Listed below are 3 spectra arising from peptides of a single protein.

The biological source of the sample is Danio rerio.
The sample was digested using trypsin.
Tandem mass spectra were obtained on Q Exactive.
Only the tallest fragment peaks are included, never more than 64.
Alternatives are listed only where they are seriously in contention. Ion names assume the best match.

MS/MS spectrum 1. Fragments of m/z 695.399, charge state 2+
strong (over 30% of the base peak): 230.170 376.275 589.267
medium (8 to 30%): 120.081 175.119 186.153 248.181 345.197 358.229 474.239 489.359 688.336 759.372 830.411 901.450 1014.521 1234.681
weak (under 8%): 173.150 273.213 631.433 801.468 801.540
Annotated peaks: [(230.170, "tag ion"), (345.197, "b1"), (376.275, "y1"), (474.239, "b2"), (489.359, "y2"), (589.267, "b3"), (631.433, "y4"), (688.336, "b4"), (759.372, "b5"), (801.540, "y6"), (830.411, "b6"), (901.450, "b7"), (1014.521, "b8")]
Hits:
* (tmt)-DEDVAAALK(tmt), very strong, 99%

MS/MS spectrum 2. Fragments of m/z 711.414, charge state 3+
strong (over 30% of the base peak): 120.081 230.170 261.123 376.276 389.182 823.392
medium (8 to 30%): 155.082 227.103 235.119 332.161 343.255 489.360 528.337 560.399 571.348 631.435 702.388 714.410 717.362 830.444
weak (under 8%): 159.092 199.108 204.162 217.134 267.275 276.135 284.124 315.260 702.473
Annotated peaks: [(120.081, "imm(F)"), (230.170, "tag ion"), (261.123, "b2"), (276.135, "int. FAG"), (332.161, "b3"), (376.276, "y1"), (389.182, "b4"), (489.360, "y2"), (560.399, "y3"), (631.435, "y4"), (702.473, "y5"), (717.362, "int. K(tmt)DED")]
Hits:
* (ac)-AFAGILK(tmt)DEDVAAALK(tmt), very strong, 99%

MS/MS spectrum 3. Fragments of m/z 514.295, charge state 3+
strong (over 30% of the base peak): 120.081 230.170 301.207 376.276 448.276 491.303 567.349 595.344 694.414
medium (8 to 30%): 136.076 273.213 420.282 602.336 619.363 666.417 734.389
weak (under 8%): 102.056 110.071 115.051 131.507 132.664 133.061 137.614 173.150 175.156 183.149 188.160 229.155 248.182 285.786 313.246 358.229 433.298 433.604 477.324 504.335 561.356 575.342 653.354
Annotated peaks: [(120.081, "imm(F)"), (230.170, "tag ion"), (273.213, "a1"), (301.207, "b1"), (376.276, "y1"), (420.282, "a2"), (448.276, "b2"), (491.303, "y2"), (567.349, "a3"), (595.344, "b3"), (602.336, "y3-NH3"), (619.363, "y3"), (666.417, "a4"), (694.414, "b4"), (734.389, "y4")]
Hits:
* (tmt)-AFFVIDQDK(tmt), very strong, 99%

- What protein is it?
  Parvalbumin-2 (pvalb2, Q9I8V0).

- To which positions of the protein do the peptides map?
  AFAGILKDEDVAAALK (2-17), DEDVAAALK (9-17), AFFVIDQDK (47-55).

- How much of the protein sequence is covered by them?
  Together they cover 25 out of 109 residues (23%).